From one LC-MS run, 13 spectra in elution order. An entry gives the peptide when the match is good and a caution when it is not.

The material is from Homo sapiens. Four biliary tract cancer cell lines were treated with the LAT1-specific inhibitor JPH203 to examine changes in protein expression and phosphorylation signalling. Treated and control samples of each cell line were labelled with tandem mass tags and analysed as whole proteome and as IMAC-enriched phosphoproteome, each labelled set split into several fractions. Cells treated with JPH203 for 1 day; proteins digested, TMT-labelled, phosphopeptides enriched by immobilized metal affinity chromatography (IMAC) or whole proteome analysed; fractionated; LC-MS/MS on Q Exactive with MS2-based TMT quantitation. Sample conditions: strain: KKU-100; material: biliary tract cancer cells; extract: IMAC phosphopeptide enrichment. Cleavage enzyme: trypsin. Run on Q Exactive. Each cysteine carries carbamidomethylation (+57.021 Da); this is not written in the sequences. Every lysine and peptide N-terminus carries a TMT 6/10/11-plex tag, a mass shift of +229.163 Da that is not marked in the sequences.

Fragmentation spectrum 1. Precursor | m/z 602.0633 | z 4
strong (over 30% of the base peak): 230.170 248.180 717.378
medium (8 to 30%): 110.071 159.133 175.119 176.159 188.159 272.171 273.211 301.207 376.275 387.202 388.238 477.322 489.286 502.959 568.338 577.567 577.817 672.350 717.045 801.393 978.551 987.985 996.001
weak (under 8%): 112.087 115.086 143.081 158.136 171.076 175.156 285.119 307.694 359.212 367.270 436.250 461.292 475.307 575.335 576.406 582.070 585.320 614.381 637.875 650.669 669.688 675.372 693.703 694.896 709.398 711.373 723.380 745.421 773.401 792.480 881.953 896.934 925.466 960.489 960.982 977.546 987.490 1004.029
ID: ASTNS(ph)ETNRGESEKK (more likely than not); or ASTNSET(ph)NRGESEKK (less likely)
Peak assignments for the leading candidate:
| m/z | ion |
|---|---|
| 112.087 | imm. R-NH3 |
| 230.170 | whole tag |
| 273.211 | a1 |
| 301.207 | b1 |
| 367.270 | y2 2+ |
| 376.275 | y1 |
| 388.238 | b2 |
| 461.292 | a3 |
| 475.307 | y4 2+ |
| 489.286 | b3 |
| 502.959 | y9 3+ |
| 568.338 | y6 2+ |
| 577.567 | p-H3PO4 4+ |
| 577.817 | p-H3PO4 4+ 13C |
| 585.320 | b4-H2O |
| 637.875 | y7-NH3 2+ |
| 672.350 | b5-H3PO4 |
| 694.896 | y8-NH3 2+ |
| 745.421 | y9-NH3 2+ |
| 801.393 | b6-H3PO4 |
| 1004.029 | y14-H3PO4 2+ |

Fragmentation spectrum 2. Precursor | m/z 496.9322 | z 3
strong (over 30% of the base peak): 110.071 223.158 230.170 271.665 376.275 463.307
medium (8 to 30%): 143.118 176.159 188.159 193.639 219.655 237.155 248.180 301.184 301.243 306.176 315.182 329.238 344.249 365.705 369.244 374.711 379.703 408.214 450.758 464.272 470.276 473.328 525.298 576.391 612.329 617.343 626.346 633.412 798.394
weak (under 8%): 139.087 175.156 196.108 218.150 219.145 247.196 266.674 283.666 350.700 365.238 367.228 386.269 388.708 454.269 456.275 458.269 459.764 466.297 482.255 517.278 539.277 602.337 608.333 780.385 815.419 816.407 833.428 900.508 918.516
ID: RSS(ph)SEGLSK (highly likely)
Chemical formula: C53[13C]8H108N15[15N]2O23P | Precursor mass error: -0.2 ppm
Peak assignments:
| m/z | ion |
|---|---|
| 193.639 | b1 2+ |
| 230.170 | whole tag |
| 237.155 | b2 2+ |
| 271.665 | b3-H3PO4 2+ |
| 315.182 | b4-H3PO4 2+ |
| 376.275 | y1 |
| 379.703 | b5-H3PO4 2+ |
| 386.269 | b1 |
| 408.214 | b6-H3PO4 2+ |
| 456.275 | b2-NH3 |
| 463.307 | y2 |
| 464.272 | p-H3PO4 3+ |
| 576.391 | y3 |
| 633.412 | y4 |
| 815.419 | b6-H3PO4 |
| 918.516 | y7-H3PO4 |

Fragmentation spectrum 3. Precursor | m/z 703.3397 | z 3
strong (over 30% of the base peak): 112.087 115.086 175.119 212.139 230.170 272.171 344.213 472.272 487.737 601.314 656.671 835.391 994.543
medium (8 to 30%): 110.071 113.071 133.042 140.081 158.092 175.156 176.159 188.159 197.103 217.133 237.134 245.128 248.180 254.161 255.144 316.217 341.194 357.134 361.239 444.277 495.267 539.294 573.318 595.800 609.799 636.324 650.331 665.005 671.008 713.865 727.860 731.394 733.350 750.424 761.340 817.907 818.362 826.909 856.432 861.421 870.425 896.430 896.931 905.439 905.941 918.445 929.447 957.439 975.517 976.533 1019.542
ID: NQECGRPFPRPTS(ph)PR (highly likely)
Chemical formula: C83[13C]4H140N28[15N]O28PS | Precursor mass error: -0.6 ppm
Peak assignments:
| m/z | ion |
|---|---|
| 112.087 | imm. R-NH3 |
| 133.042 | imm. C(cam) |
| 158.092 | y1-NH3 |
| 175.119 | y1 |
| 230.170 | whole tag |
| 254.161 | y2-H2O |
| 255.144 | y2-NH3 |
| 272.171 | y2 |
| 316.217 | a1 |
| 341.194 | y3-H3PO4 |
| 344.213 | b1 |
| 444.277 | a2 |
| 472.272 | b2 |
| 487.737 | b6 2+ |
| 539.294 | y5-H3PO4 |
| 573.318 | a3 |
| 601.314 | b3 |
| 609.799 | b8 2+ |
| 727.860 | b10-NH3 2+ |
| 733.350 | a4 |
| 761.340 | b4 |
| 818.362 | b5 |
| 826.909 | b12-NH3 2+ |
| 957.439 | b6-NH3 |

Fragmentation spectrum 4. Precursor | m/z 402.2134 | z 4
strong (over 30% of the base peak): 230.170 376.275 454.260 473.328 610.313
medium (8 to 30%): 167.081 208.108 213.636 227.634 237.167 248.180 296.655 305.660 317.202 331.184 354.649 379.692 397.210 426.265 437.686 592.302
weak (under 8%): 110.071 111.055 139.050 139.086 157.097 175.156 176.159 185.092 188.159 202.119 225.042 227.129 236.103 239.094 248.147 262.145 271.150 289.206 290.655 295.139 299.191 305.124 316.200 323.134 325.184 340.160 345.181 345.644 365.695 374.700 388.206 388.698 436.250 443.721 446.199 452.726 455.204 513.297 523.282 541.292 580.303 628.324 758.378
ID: SHSS(ph)PSQIPK (more likely than not); or SHSSPS(ph)QIPK (less likely)
Peak assignments for the leading candidate:
| m/z | ion |
|---|---|
| 110.071 | imm. H |
| 157.097 | internal PS-CO |
| 167.081 | internal PS-H2O |
| 185.092 | internal PS |
| 227.634 | b2 2+ |
| 230.170 | whole tag |
| 237.167 | y2 2+ |
| 262.145 | b3-H2O 2+ |
| 271.150 | b3 2+ |
| 289.206 | a1 |
| 305.660 | b4-H3PO4 2+ |
| 317.202 | b1 |
| 345.644 | b4-H2O 2+ |
| 354.649 | b4 2+ |
| 376.275 | y1 |
| 426.265 | a2 |
| 436.250 | b2-H2O |
| 437.686 | b6-H2O 2+ |
| 454.260 | b2 |
| 473.328 | y2 |
| 513.297 | a3 |
| 523.282 | b3-H2O |
| 541.292 | b3 |
| 610.313 | b4-H3PO4 |

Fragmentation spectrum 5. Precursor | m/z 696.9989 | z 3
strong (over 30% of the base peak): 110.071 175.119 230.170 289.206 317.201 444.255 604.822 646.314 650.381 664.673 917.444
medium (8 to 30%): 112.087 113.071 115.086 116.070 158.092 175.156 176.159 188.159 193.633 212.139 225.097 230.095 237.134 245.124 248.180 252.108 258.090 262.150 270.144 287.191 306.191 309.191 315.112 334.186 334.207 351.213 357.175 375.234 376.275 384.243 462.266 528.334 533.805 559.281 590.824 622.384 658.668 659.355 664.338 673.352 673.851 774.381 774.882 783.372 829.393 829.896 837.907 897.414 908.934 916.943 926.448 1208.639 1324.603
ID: SPPRPCGLNHSDS(ph)LSR (almost certain)
Chemical formula: C80[13C]4H139N27[15N]O30PS | Precursor mass error: -1.2 ppm | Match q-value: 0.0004
Peak assignments:
| m/z | ion |
|---|---|
| 110.071 | imm. H |
| 112.087 | imm. R-NH3 |
| 158.092 | y1-NH3 |
| 175.119 | y1 |
| 225.097 | internal HS |
| 230.095 | internal PC-CO |
| 230.170 | whole tag |
| 245.124 | y2-NH3 |
| 252.108 | internal NH |
| 258.090 | internal PC |
| 262.150 | y2 |
| 289.206 | a1 |
| 315.112 | internal PCG |
| 317.201 | b1 |
| 334.207 | b4 2+ |
| 351.213 | internal PPR |
| 375.234 | y3 |
| 444.255 | y4-H3PO4 |
| 559.281 | y5-H3PO4 |
| 604.822 | b9 2+ |
| 646.314 | y6-H3PO4 |
| 650.381 | b4-NH3 |
| 664.338 | p-H3PO4 3+ |
| 664.673 | p-H3PO4 3+ 13C |
| 673.352 | b10 2+ |
| 673.851 | b10 2+ 13C |
| 774.381 | b12 2+ |
| 774.882 | b12 2+ 13C |
| 783.372 | y7-H3PO4 |
| 837.907 | y15-H3PO4 2+ |
| 897.414 | y8-H3PO4 |
| 1208.639 | b9 |
| 1324.603 | y12-H3PO4 |

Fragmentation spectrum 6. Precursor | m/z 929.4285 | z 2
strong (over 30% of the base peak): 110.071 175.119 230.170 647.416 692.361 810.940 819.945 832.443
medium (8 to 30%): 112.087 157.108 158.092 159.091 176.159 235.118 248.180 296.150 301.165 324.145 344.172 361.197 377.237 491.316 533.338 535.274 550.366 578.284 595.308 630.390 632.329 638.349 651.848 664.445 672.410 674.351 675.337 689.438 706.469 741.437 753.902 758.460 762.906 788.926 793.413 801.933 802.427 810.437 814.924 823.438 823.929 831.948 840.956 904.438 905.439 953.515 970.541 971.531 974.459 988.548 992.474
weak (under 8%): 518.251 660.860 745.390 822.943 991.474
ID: FRRS(ph)ET(ph)PPHWR (almost certain)
Chemical formula: C74[13C]4H119N24[15N]O24P2 | Precursor mass error: -0.8 ppm | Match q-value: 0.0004
Peak assignments:
| m/z | ion |
|---|---|
| 110.071 | imm. H |
| 112.087 | imm. R-NH3 |
| 157.108 | y1-H2O |
| 158.092 | y1-NH3 |
| 159.091 | imm. W |
| 175.119 | y1 |
| 230.170 | whole tag |
| 344.172 | y2-NH3 |
| 361.197 | y2 |
| 377.237 | b1 |
| 518.251 | internal PPHW |
| 533.338 | b2 |
| 578.284 | y4-NH3 |
| 595.308 | y4 |
| 672.410 | b3-NH3 |
| 675.337 | y5-NH3 |
| 689.438 | b3 |
| 692.361 | y5 |
| 758.460 | b4-H3PO4 |
| 904.438 | y7-H3PO4 |
| 905.439 | y7-H3PO4 13C |

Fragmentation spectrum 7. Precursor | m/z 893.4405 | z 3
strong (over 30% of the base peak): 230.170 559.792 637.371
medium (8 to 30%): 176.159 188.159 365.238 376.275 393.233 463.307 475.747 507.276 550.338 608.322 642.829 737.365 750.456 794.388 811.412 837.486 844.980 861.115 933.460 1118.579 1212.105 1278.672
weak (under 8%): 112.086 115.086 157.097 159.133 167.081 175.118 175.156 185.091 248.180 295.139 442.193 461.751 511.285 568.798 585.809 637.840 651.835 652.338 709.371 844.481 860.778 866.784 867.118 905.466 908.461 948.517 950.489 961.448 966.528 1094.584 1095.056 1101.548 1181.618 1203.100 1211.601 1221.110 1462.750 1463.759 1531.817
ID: YNTEGRVS(ph)PSPSQESLSSSK (highly likely)
Chemical formula: C104[13C]8H183N28[15N]2O43P | Precursor mass error: -0.2 ppm | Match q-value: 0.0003
Peak assignments:
| m/z | ion |
|---|---|
| 112.086 | imm. R-NH3 |
| 157.097 | internal PS-CO |
| 167.081 | internal PS-H2O |
| 185.091 | internal PS |
| 230.170 | whole tag |
| 365.238 | a1 |
| 376.275 | y1 |
| 393.233 | b1 |
| 442.193 | internal PSQE |
| 463.307 | y2 |
| 475.747 | b6 2+ |
| 507.276 | b2 |
| 550.338 | y3 |
| 559.792 | b8-H3PO4 2+ |
| 608.322 | b3 |
| 637.371 | y4 |
| 651.835 | b10-H3PO4 2+ |
| 652.338 | b10-H3PO4 2+ 13C |
| 709.371 | a4 |
| 737.365 | b4 |
| 750.456 | y5 |
| 794.388 | b5 |
| 837.486 | y6 |
| 860.778 | p-H3PO4 3+ |
| 861.115 | p-H3PO4 3+ 13C |
| 933.460 | b6-NH3 |
| 948.517 | y7-H2O |
| 950.489 | b6 |
| 966.528 | y7 |
| 1094.584 | y8 |
| 1118.579 | b8-H3PO4 |
| 1181.618 | y9 |
| 1278.672 | y10 |
| 1462.750 | y12 |
| 1463.759 | y12 13C |

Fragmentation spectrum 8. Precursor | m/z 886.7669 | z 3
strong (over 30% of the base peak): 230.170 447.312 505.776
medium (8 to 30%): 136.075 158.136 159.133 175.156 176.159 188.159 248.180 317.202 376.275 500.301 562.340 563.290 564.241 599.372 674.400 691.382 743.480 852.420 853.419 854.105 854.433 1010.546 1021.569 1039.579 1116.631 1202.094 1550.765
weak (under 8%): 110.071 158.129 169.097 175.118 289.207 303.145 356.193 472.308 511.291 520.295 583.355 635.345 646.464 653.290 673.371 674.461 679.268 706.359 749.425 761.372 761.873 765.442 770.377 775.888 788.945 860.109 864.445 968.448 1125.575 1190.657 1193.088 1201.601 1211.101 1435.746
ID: SKS(ph)YDEGLDDYREDAK (almost certain)
Chemical formula: C103[13C]12H180N24[15N]3O42P | Precursor mass error: -1.6 ppm | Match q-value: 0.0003
Peak assignments:
| m/z | ion |
|---|---|
| 136.075 | imm. Y |
| 230.170 | whole tag |
| 289.207 | a1 |
| 317.202 | b1 |
| 376.275 | y1 |
| 447.312 | y2 |
| 505.776 | y6 2+ |
| 511.291 | b5-H3PO4 2+ |
| 562.340 | y3 |
| 563.290 | y7 2+ |
| 564.241 | internal DYRE |
| 646.464 | a2 |
| 673.371 | y4-H2O |
| 674.461 | b2 |
| 691.382 | y4 |
| 743.480 | b3-H3PO4 |
| 761.372 | y11-H2O 2+ |
| 761.873 | y11-H2O 2+ 13C |
| 770.377 | y11 2+ |
| 775.888 | b10-H3PO4 2+ |
| 854.105 | p-H3PO4 3+ |
| 854.433 | p-H3PO4 3+ 13C |
| 1010.546 | y6 |
| 1021.569 | b5-H3PO4 |
| 1125.575 | y7 |
| 1435.746 | b9-H3PO4 |
| 1550.765 | b10-H3PO4 |

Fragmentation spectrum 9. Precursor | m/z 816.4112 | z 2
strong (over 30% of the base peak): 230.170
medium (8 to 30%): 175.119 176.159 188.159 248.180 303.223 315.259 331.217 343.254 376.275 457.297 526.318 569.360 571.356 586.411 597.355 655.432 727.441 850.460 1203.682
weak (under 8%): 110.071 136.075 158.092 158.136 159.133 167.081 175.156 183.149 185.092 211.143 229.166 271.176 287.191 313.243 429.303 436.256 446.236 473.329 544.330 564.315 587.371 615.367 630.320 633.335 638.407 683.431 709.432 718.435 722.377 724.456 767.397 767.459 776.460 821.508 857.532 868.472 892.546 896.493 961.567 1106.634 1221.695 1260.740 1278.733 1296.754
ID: INSAPS(ph)S(ph)PIK (highly likely)
Chemical formula: C60[13C]8H118N14[15N]2O25P2 | Precursor mass error: -3.7 ppm | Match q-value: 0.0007
Peak assignments:
| m/z | ion |
|---|---|
| 230.170 | whole tag |
| 315.259 | a1 |
| 343.254 | b1 |
| 376.275 | y1 |
| 429.303 | a2 |
| 457.297 | b2 |
| 526.318 | b3-H2O |
| 544.330 | b3 |
| 586.411 | y3 |
| 587.371 | a4 |
| 597.355 | b4-H2O |
| 615.367 | b4 |
| 655.432 | y4-H3PO4 |

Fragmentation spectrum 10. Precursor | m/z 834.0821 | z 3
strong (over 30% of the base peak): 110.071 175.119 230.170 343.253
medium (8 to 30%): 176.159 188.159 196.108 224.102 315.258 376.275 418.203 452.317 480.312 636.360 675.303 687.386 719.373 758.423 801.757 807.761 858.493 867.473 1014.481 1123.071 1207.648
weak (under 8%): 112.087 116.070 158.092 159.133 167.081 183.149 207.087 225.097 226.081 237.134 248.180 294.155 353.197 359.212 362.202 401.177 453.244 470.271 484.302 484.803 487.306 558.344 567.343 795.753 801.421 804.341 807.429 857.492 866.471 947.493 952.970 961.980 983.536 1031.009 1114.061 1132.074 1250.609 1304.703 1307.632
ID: LHSSS(ph)LELGPRPLEQENER (about even); or LHSS(ph)SLELGPRPLEQENER (about even)
Peak assignments for the leading candidate:
| m/z | ion |
|---|---|
| 110.071 | imm. H |
| 112.087 | imm. R-NH3 |
| 158.092 | y1-NH3 |
| 175.119 | y1 |
| 230.170 | whole tag |
| 315.258 | a1 |
| 343.253 | b1 |
| 362.202 | b5-H3PO4 2+ |
| 401.177 | y3-NH3 |
| 418.203 | y3 |
| 452.317 | a2 |
| 480.312 | b2 |
| 567.343 | b3 |
| 636.360 | b4-H2O |
| 675.303 | y5 |
| 719.373 | y12 2+ |
| 801.421 | p-H3PO4 3+ |
| 801.757 | p-H3PO4 3+ 13C |
| 804.341 | y6 |
| 961.980 | y17-H3PO4 2+ |
| 1014.481 | y8 |
| 1250.609 | y10-NH3 |
| 1307.632 | y11-NH3 |

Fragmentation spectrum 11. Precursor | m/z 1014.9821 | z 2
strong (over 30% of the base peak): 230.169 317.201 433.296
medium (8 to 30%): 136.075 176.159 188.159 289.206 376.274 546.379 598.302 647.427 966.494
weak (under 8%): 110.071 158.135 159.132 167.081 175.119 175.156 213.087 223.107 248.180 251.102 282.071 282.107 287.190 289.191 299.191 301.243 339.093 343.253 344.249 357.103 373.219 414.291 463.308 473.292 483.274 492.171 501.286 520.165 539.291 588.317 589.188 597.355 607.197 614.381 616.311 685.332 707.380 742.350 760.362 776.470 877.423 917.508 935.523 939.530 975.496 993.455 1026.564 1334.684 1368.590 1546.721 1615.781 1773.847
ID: SPSDSGY(ph)SYETIGK (more likely than not); or SPSDS(ph)GYSYETIGK (less likely)
Peak assignments for the leading candidate:
| m/z | ion |
|---|---|
| 136.075 | imm. Y |
| 223.107 | internal SY-CO |
| 230.169 | whole tag |
| 251.102 | internal SY |
| 289.206 | a1 |
| 317.201 | b1 |
| 376.274 | y1 |
| 433.296 | y2 |
| 473.292 | a3 |
| 483.274 | b3-H2O |
| 501.286 | b3 |
| 546.379 | y3 |
| 588.317 | a4 |
| 598.302 | b4-H2O |
| 616.311 | b4 |
| 647.427 | y4 |
| 685.332 | b5-H2O |
| 742.350 | b6-H2O |
| 760.362 | b6 |
| 776.470 | y5 |
| 939.530 | y6 |
| 1026.564 | y7 |

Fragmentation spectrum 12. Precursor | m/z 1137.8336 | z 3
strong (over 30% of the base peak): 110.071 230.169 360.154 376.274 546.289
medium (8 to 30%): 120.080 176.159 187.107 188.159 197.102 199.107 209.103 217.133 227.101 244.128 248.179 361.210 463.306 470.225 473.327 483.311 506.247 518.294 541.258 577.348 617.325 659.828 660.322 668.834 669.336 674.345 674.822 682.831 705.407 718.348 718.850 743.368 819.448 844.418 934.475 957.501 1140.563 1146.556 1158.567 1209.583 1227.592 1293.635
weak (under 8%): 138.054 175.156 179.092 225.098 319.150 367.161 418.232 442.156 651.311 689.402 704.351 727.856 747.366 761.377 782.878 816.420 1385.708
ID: MGQAGST(ph)ISNS(ph)HAQPFDFPDDNQNSK (about even); or MGQAGSTIS(ph)NS(ph)HAQPFDFPDDNQNSK (less likely); or MGQAGST(ph)IS(ph)NSHAQPFDFPDDNQNSK (less likely); or MGQAGS(ph)TISNS(ph)HAQPFDFPDDNQNSK (less likely)
Peak assignments for the leading candidate:
| m/z | ion |
|---|---|
| 110.071 | imm. H |
| 120.080 | imm. F |
| 209.103 | internal HA |
| 230.169 | whole tag |
| 360.154 | internal PFD |
| 361.210 | b1 |
| 376.274 | y1 |
| 418.232 | b2 |
| 442.156 | internal PDDN |
| 463.306 | y2 |
| 518.294 | a3 |
| 546.289 | b3 |
| 577.348 | y3 |
| 617.325 | b4 |
| 674.345 | b5 |
| 705.407 | y4 |
| 743.368 | b6-H2O |
| 761.377 | b6 |
| 819.448 | y5 |
| 844.418 | b7-H3PO4 |
| 934.475 | y6 |
| 957.501 | b8-H3PO4 |
| 1146.556 | y8 |
| 1158.567 | b10-H3PO4 |

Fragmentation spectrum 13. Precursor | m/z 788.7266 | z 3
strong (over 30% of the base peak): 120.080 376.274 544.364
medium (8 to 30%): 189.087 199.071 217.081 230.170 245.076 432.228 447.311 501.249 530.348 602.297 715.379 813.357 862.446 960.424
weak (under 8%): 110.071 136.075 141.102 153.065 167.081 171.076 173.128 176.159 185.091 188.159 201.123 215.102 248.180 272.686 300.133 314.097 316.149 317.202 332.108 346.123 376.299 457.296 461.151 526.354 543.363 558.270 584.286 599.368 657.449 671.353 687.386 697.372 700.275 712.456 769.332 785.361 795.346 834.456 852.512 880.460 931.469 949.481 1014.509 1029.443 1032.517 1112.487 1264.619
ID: SDS(ph)TLFSTVDTDEIPAK (highly likely); or SDST(ph)LFSTVDTDEIPAK (less likely)
Chemical formula: C94[13C]8H165N20[15N]2O39P | Precursor mass error: +1.2 ppm
Peak assignments for the leading candidate:
| m/z | ion |
|---|---|
| 120.080 | imm. F |
| 171.076 | internal ST-H2O |
| 173.128 | internal TV-CO |
| 189.087 | internal ST |
| 199.071 | internal DT-H2O |
| 201.123 | internal TV |
| 215.102 | internal VD |
| 217.081 | internal DT |
| 230.170 | whole tag |
| 245.076 | internal DE |
| 272.686 | y3 2+ |
| 314.097 | internal DTD-H2O |
| 316.149 | internal TVD |
| 317.202 | b1 |
| 332.108 | internal DTD |
| 346.123 | internal TDE |
| 376.274 | y1 |
| 432.228 | b2 |
| 447.311 | y2 |
| 461.151 | internal DTDE |
| 501.249 | b3-H3PO4 |
| 526.354 | y3-H2O |
| 544.364 | y3 |
| 602.297 | b4-H3PO4 |
| 657.449 | y4 |
| 700.275 | b4 |
| 715.379 | b5-H3PO4 |
| 785.361 | a5 |
| 795.346 | b5-H2O |
| 813.357 | b5 |
| 862.446 | b6-H3PO4 |
| 949.481 | b7-H3PO4 |
| 960.424 | b6 |
| 1029.443 | b7-H2O |
| 1264.619 | b10-H3PO4 |